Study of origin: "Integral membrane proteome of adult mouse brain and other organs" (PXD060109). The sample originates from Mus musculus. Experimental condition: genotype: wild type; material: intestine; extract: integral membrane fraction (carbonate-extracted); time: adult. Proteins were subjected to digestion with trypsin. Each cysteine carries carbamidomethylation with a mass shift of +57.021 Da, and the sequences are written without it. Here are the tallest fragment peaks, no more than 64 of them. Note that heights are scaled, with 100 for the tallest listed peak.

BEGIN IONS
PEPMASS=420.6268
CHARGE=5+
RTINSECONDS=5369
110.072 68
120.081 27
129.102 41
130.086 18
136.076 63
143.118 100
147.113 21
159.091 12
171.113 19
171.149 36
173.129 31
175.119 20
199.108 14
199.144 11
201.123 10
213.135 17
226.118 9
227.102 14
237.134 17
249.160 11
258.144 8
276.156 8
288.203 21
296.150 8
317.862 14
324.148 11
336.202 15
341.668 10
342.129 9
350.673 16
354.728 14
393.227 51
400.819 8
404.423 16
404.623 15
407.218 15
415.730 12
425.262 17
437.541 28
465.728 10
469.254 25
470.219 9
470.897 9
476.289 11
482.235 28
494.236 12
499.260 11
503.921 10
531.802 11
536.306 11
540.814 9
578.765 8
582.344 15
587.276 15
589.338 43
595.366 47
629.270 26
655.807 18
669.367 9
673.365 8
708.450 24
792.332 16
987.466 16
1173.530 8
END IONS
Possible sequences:
1. QRVDM[+15.9949]YLPEDKIGLHLR, probability 99%
Modifications: oxidation on M5 | Monoisotopic mass: 2098.0993 Da | Backbone bonds with an ion: 9 of 16 | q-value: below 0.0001 | Protein match: Sucrase-isomaltase, intestinal (Sis, F8VQM5) | Location: 766-782 | Taxon: Mus musculus | Precursor neutral mass: 2098.098 Da | Residues whose order the peaks leave open: Q1-D4, M5-L7, D10-K11, G13-L14
Matched peaks: 175.119 -> y1 +R | 288.203 -> y2 +L | 425.262 -> y3 +H | 213.135 -> y3^2 | 595.366 -> y5 +GL | 708.450 -> y6 +I | 354.728 -> y6^2 | 476.289 -> y8^2 +DK | 317.862 -> y8^3 | 540.814 -> y9^2 +E | 589.338 -> y10^2 +P | 393.227 -> y10^3 | 499.260 -> b4 | 531.802 -> y9-H2O^2 | 482.235 -> b4-NH3 | 629.270 -> b5-NH3 | 792.332 -> b6-NH3 | 143.118 -> internal-IG-CO | 171.113 -> internal-IG | 199.108 -> internal-PE-CO | 227.102 -> internal-PE | 342.129 -> internal-PED | 110.072 -> imm. H | 136.076 -> imm. Y